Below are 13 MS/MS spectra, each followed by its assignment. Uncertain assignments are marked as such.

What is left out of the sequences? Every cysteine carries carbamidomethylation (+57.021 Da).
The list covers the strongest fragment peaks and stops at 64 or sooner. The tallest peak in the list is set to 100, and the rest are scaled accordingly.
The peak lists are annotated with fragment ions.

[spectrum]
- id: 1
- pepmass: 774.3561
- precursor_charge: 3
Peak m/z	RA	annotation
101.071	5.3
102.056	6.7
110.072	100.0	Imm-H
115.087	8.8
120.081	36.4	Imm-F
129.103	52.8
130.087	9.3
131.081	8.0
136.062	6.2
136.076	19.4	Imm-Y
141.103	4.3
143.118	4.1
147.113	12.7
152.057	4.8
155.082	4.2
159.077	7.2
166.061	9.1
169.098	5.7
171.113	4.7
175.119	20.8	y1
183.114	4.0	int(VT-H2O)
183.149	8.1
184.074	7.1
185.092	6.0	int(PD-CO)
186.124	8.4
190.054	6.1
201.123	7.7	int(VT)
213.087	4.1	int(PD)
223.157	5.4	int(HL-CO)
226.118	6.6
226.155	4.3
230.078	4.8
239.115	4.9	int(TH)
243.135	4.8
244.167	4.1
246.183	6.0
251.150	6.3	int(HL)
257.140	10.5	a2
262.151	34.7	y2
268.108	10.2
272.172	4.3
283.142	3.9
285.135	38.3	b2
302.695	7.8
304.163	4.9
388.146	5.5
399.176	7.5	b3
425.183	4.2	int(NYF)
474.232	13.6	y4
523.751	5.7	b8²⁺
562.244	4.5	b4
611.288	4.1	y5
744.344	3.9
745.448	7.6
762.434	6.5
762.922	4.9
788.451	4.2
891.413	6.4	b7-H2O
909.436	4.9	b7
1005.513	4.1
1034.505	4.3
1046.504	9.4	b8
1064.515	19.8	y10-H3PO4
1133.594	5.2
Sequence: FHNYFVTHLPS[+79.9663]SSLHPDSR [35%] / FHNYFVTHLPSS[+79.9663]SLHPDSR [30%] / FHNYFVTHLPSSS[+79.9663]LHPDSR [30%]
Too few site-determining ions to place the modification firmly.

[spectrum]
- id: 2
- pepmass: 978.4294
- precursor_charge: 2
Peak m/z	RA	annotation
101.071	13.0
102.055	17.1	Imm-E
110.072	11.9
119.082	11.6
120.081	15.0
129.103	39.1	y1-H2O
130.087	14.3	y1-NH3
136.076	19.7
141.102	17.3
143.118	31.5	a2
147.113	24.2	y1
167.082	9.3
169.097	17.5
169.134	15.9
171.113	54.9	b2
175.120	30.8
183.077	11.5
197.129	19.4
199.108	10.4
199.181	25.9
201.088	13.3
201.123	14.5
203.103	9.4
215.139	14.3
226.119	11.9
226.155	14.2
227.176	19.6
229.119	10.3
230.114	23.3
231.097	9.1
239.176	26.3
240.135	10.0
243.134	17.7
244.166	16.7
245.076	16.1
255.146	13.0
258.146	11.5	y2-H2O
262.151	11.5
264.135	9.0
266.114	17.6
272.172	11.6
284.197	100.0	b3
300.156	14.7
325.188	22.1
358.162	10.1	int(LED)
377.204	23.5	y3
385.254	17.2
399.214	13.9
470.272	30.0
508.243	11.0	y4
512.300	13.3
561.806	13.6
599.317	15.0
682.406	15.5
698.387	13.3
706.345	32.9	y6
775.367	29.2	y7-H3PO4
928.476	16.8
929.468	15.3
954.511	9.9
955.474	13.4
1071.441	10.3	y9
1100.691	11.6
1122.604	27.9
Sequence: GLLLEDDEPTS[+79.9663]PTMTEK [95%]
Intensity explained: 34%
Bonds covered: 7 of 16

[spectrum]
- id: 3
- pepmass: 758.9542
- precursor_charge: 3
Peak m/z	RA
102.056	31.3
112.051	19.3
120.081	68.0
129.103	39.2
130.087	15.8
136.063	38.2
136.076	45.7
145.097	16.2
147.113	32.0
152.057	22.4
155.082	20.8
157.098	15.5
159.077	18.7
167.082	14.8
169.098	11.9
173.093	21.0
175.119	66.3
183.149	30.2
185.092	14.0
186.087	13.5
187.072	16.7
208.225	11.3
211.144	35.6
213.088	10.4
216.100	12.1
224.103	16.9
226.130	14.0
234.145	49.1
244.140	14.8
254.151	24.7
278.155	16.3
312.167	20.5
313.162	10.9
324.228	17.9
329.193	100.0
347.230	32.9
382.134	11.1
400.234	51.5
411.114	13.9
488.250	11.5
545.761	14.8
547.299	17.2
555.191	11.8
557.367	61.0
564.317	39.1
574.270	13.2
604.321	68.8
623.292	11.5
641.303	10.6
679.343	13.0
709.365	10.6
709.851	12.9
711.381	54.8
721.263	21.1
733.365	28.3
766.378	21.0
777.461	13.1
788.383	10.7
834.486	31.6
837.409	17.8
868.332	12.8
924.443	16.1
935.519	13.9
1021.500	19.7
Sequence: none found

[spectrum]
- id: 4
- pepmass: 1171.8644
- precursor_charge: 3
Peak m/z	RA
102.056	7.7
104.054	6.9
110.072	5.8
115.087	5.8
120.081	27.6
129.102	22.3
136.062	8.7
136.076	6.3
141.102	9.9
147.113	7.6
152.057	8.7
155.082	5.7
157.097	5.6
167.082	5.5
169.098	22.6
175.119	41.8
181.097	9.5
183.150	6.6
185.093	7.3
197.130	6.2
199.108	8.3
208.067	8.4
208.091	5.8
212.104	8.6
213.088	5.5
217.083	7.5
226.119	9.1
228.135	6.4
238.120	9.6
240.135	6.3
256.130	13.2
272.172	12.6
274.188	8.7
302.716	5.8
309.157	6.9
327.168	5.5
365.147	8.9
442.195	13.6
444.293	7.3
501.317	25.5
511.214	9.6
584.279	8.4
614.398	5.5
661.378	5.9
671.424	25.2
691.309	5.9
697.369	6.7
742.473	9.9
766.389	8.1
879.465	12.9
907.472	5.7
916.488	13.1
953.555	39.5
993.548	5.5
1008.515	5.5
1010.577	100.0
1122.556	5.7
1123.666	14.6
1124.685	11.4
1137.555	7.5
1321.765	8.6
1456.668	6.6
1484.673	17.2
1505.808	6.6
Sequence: unidentified

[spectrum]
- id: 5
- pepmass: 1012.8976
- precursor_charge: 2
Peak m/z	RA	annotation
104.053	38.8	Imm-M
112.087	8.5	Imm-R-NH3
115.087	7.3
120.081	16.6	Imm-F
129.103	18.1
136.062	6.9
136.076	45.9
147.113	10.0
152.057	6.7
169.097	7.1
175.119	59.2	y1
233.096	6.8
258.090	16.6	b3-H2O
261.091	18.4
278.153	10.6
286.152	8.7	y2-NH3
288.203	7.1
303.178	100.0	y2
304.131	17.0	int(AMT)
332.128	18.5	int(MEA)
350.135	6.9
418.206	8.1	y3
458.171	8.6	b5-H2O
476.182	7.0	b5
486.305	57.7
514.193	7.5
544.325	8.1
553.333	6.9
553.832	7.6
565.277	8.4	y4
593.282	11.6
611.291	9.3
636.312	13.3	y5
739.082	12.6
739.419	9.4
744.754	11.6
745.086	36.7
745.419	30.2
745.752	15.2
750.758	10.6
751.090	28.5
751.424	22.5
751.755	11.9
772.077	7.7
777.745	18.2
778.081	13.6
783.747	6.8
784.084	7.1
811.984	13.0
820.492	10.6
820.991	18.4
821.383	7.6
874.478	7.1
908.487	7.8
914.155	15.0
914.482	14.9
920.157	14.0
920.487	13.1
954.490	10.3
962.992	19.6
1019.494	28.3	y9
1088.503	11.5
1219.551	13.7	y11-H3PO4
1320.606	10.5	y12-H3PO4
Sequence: GSMEAMTMS[+79.9663]PTGQAFDQR [98%]
Intensity explained: 36%
Bonds covered: 7 of 17

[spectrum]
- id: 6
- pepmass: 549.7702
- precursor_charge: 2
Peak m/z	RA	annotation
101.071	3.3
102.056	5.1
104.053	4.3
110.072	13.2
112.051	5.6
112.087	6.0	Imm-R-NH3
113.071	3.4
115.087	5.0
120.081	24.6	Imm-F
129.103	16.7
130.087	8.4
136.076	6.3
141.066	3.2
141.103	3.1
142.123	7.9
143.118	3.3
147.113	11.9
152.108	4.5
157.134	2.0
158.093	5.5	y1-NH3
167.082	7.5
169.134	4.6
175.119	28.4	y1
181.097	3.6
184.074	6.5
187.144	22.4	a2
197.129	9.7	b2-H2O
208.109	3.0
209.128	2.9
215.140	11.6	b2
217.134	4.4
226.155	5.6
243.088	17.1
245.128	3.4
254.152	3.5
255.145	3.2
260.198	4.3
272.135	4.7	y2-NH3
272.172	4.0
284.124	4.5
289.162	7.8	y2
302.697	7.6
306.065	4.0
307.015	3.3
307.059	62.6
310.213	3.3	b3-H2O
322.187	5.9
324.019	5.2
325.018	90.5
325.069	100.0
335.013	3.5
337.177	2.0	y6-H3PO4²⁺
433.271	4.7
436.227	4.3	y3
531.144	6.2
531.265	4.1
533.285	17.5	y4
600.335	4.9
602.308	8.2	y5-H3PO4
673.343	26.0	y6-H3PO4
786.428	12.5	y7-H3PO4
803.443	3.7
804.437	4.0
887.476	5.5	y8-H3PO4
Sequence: LTIAS[+79.9663]PFNR [99%]
Intensity explained: 29%
Bonds covered: 5 of 8

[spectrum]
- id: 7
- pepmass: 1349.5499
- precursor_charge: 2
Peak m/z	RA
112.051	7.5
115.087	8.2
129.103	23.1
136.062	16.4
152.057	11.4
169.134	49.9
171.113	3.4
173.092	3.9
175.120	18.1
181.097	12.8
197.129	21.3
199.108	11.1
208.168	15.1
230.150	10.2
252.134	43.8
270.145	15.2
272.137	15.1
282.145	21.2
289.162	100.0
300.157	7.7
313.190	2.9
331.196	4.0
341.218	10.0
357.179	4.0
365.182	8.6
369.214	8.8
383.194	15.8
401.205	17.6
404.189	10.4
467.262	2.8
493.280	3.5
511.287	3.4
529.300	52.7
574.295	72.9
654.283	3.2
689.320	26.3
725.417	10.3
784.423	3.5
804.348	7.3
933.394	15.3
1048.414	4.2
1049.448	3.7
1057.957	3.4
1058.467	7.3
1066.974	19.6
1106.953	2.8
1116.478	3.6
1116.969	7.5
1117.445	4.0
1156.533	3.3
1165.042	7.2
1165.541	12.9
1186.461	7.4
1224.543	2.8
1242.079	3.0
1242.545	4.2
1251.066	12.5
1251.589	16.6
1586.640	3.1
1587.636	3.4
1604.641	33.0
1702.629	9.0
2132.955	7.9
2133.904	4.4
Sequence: unidentified

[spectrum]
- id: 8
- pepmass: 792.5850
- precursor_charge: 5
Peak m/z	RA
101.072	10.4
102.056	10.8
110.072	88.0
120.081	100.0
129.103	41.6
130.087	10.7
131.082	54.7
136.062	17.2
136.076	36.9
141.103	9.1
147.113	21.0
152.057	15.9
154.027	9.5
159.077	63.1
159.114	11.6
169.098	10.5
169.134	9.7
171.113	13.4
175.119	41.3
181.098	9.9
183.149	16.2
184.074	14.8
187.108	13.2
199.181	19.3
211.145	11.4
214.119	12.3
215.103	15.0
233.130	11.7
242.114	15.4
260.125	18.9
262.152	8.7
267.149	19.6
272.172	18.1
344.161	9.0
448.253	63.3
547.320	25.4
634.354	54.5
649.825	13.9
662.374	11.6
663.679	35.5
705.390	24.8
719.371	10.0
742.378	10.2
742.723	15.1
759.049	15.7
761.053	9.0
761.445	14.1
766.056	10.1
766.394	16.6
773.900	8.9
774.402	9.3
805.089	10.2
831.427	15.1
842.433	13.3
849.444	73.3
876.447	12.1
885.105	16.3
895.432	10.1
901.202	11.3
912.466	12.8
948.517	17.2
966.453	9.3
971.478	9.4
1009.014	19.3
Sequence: not identified

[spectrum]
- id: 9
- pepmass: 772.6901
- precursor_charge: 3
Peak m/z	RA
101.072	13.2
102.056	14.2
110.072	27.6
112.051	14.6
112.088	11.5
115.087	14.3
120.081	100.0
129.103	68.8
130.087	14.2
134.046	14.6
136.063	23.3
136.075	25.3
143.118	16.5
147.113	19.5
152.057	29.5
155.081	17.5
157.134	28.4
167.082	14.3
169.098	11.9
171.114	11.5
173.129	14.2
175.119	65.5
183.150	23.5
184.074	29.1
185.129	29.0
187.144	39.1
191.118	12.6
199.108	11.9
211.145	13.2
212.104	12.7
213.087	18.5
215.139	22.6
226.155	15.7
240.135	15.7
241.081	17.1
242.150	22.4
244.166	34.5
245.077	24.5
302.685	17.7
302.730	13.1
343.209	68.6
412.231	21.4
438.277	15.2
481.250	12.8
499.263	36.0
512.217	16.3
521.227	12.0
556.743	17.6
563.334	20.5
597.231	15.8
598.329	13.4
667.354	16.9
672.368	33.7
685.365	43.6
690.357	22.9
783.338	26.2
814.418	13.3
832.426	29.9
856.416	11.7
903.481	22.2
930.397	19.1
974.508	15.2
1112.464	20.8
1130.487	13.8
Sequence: unassigned

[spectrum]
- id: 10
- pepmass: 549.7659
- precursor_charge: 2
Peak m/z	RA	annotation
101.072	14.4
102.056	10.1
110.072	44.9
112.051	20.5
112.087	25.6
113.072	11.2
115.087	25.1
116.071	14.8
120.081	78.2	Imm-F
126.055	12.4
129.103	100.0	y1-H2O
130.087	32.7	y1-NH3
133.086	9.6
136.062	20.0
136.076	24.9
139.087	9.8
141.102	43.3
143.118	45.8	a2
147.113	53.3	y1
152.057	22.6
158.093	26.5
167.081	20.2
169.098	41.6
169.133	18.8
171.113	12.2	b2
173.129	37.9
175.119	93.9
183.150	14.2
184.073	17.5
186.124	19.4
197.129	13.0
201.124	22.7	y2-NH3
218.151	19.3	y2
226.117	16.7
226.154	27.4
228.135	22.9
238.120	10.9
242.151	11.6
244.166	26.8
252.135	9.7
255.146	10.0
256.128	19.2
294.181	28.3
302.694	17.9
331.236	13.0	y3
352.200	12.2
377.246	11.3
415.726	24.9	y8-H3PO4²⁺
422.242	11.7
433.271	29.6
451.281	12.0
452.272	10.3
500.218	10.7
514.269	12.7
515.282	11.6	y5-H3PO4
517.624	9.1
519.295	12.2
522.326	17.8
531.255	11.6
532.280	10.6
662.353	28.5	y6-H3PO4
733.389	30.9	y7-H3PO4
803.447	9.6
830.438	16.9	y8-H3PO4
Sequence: AVPAFS[+79.9663]DIAK [99%]
Intensity explained: 33%
Bonds covered: 4 of 9

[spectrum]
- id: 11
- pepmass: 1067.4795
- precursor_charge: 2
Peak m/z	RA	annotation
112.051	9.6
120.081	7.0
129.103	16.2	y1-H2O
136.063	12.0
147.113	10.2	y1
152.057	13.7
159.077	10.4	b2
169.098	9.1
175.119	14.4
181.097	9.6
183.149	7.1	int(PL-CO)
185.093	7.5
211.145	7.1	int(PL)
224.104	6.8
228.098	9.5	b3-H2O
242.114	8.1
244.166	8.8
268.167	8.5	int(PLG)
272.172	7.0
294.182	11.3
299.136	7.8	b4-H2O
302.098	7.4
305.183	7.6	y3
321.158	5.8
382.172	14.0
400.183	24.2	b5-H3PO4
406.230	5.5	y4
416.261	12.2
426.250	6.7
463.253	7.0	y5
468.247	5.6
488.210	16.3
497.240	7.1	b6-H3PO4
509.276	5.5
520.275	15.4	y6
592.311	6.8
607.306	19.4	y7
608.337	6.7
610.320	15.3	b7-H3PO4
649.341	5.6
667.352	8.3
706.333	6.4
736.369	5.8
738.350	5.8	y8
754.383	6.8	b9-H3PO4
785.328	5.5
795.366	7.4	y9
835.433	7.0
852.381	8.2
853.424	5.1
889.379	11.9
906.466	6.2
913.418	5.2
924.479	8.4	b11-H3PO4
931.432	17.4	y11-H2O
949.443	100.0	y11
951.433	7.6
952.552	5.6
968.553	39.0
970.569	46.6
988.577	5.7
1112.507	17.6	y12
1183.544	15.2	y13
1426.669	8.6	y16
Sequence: TGSAT[+79.9663]PLGSVAYPGGMSGGTGTK [80%] / TGS[+79.9663]ATPLGSVAYPGGMSGGTGTK [15%]
Too few site-determining ions to place the modification firmly.

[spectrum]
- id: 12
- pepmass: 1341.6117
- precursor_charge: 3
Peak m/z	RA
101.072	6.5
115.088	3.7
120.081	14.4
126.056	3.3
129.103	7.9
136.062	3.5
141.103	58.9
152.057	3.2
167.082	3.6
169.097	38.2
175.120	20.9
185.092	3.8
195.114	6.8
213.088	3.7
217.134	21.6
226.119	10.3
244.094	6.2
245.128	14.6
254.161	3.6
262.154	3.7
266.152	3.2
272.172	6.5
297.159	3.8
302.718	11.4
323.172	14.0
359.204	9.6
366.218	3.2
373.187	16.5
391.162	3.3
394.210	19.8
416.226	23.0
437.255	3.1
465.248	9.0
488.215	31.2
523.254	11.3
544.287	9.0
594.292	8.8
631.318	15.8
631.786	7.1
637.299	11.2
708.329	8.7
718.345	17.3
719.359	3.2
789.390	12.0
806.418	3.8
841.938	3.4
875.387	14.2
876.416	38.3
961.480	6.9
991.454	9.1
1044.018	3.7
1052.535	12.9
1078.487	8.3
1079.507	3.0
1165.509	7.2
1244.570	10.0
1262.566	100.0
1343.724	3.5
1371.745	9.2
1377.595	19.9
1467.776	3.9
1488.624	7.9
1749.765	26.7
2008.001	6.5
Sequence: unassigned

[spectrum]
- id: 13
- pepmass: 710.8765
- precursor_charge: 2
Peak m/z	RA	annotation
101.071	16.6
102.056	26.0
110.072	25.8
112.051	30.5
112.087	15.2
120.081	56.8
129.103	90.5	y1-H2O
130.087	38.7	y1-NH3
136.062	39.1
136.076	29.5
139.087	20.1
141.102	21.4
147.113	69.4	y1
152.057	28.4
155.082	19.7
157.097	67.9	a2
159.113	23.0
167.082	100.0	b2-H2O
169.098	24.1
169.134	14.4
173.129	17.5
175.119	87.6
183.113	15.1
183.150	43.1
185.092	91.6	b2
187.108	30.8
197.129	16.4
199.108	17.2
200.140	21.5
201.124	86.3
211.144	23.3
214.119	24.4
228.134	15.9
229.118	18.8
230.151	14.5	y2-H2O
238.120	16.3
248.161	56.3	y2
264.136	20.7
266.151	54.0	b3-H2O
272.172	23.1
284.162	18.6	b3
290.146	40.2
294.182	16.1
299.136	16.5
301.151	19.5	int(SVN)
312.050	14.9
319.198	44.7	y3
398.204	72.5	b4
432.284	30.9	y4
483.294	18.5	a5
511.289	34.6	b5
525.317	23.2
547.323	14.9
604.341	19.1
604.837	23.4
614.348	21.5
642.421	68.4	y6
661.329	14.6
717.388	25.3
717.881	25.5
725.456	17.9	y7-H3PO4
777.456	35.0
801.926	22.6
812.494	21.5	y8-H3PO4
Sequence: PSVNIST[+79.9663]PILATK [85%] / PSVNIS[+79.9663]TPILATK [15%]
Too few site-determining ions to place the modification firmly.
Intensity explained: 44%
Bonds covered: 9 of 12

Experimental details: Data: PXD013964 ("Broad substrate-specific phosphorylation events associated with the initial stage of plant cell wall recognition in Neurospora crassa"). Species sampled: Neurospora crassa. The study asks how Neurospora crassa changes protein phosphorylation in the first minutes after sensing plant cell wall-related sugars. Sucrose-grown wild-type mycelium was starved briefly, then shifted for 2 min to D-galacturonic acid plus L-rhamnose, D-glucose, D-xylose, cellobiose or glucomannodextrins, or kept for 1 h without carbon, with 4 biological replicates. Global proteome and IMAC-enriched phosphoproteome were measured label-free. The spectra were recorded on Q Exactive.